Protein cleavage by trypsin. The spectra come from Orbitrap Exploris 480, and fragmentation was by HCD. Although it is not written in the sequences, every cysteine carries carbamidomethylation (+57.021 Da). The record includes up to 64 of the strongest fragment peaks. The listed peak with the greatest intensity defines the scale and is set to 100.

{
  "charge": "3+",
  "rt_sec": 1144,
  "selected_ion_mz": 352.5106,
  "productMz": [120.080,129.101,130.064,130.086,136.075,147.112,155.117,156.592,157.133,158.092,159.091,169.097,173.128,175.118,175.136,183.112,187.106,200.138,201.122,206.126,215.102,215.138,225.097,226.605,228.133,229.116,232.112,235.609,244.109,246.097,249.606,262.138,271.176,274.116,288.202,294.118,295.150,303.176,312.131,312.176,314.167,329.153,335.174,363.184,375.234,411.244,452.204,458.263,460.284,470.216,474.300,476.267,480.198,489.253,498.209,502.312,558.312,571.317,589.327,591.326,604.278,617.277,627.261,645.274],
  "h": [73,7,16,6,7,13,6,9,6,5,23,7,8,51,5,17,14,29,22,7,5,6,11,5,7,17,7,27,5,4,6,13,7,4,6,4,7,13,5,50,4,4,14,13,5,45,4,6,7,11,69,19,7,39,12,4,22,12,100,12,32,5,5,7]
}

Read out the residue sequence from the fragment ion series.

The precursor is at m/z 352.5106, its charge is 3+, and its neutral mass is 1054.510 Da.

In the y series, reading runs from the C-terminus and begins at water plus a proton (19.018):
y1 175.118: +156.100 = R
y2 312.176: +137.058 = H
y3 411.244: +99.068 = V
y4 558.312: +147.068 = F
Difference between MH+ and the last y ion: 497.21 = residues left unassigned

Reading the b ions from the N-terminus, with a proton (1.007) as the start:
b2 225.097: +224.090 = possibly H + S (order not shown)
b3 312.131: +87.034 = S
b4 498.209: +186.078 = W
b5 645.274: +147.065 = F
From the last b ion up to MH+ less water: 392.23 = residues left unassigned

Sequence with mass gaps: [224.090]SWFVHR.

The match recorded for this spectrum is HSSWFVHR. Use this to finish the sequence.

HS weighs 224.091, for the gap of 224.090.
Its calculated mass is 1054.510 Da, and the precursor gives 1054.510.

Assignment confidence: 0.99
Fragment matches: y1 +R (175.118) | y2 +H (312.176) | y2++ (156.592) | y3 +V (411.244) | y3++ (206.126) | y4 +F (558.312) | b2 +HS (225.097) | b3 +S (312.131) | b4 +W (498.209) | b4++ (249.606) | b5 +F (645.274) | y1-NH3 (158.092) | y2-NH3 (295.150) | b3-H2O (294.118) | b4-H2O (480.198) | b5-H2O (627.261) | a4 (470.216) | a5 (617.277) | imm(F) (120.080) | imm(W) (159.091)